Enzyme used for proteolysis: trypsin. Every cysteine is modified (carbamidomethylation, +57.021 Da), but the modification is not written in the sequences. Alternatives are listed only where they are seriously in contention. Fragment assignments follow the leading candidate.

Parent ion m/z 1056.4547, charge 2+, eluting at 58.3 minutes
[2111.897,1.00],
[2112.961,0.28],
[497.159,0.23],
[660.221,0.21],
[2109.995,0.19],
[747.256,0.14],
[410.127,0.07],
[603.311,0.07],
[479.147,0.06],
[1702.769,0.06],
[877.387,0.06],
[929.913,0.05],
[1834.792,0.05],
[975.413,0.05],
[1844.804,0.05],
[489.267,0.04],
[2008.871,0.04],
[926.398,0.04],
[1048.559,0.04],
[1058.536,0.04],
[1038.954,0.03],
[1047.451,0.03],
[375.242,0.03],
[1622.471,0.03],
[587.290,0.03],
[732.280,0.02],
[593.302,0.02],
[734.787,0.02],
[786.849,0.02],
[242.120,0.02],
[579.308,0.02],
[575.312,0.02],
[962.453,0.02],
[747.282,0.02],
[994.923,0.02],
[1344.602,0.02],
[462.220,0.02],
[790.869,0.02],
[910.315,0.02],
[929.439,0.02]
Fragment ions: 410.127 -> y4; 479.147 -> y5-H2O; 489.267 -> b4; 497.159 -> y5; 575.312 -> a5; 603.311 -> b5; 660.221 -> y6; 747.256 -> y7; 910.315 -> y8; 975.413 -> b16(2+); 994.923 -> b17-H2O(2+); 1047.451 -> p-H2O(2+); 1702.769 -> b14; 1844.804 -> b15-H2O
Call: FLLDNPYTHTYSYSCSGS - 90%
PTMs: only the fixed ones
Elemental formula: C94H130N22O32S
Theoretical neutral mass: 2110.8942 Da
Precursor mass error: +0.3 ppm
Share of listed intensity explained: 33%
Backbone bonds with an ion: 8 of 17
Protein: Phospholipase A2 (PLA2G1B, P04054)
Location: 85-102
Organism: Homo sapiens